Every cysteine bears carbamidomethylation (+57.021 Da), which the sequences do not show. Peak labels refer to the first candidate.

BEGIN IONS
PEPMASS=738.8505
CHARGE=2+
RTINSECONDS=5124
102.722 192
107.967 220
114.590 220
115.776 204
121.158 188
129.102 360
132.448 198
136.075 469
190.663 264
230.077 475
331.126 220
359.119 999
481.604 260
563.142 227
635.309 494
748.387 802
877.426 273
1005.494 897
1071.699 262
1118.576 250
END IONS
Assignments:
635.31	y6+
748.39	y7+ +L
1005.49	y9+ +QE
1118.58	y10+ +L
230.08	b2+ +DN
359.12	b3+ +E
331.13	a3+
Rank 1: DNELQELSTQGSR, 0.99
Precursor error: +0.8 ppm; Matched intensity: 55%; Backbone bonds with an ion: 5 of 12; Source protein: Clusterin (Clu, Q06890); Neutral mass: 1475.686 Da; Termini: one end was not made by the enzyme; Residues whose order the peaks leave open: D1-N2, Q5-E6, S8-R13

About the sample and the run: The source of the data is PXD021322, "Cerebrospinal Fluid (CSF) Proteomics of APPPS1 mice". The sample analysed here came from Mus musculus. Conditions of this sample: material: cerebrospinal fluid; time: adult. Digestion of the proteins employed trypsin. Spectra were acquired by HCD fragmentation; the instrument was Q Exactive.